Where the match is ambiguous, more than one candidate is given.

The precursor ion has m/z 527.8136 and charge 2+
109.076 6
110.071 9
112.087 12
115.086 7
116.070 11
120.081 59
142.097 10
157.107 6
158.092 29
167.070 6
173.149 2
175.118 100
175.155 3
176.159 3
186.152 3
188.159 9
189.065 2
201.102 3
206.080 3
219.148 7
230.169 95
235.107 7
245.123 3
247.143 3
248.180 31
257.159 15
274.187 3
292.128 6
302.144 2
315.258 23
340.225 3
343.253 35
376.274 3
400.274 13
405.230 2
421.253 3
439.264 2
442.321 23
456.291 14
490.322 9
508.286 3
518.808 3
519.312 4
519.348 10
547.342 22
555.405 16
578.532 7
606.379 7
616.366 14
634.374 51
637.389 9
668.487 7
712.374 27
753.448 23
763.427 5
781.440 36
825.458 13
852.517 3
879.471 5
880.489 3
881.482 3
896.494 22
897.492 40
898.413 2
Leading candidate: [+229.1629]-LGFSFVR [almost certain]
Modifications: a TMT 6/10/11-plex tag on the N-terminus; Chemical formula: C48[13C]4H80N11[15N]O11; Mass error: -4.5 ppm; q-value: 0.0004; Order not fixed by the main ion series: none
Assignments:
175.118: y1
274.187: y2
421.253: y3
508.286: y4
712.374: y6
343.253: b1
400.274: b2
547.342: b3
634.374: b4
781.440: b5
157.107: y1-H2O
158.092: y1-NH3
257.159: y2-NH3
616.366: b4-H2O
763.427: b5-H2O
315.258: a1
519.348: a3
606.379: a4
753.448: a5
518.808: precursor-H2O++
219.148: int(FV-CO)
235.107: int(FS)
247.143: int(FV)
292.128: int(GFS)
112.087: immonium R-NH3
120.081: immonium F
230.169: intact tag
519.312: precursor-H2O++ isotope

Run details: The sample was sourced from Mus musculus. Sample details: material: CD4+ T cell blasts; extract: streptavidin affinity purification; mixed: p110δ-AviTag vs control pull-down, unstimulated vs TCR-stimulated. Proteolysis: trypsin. The spectra come from Q Exactive Plus, and fragmentation was by HCD.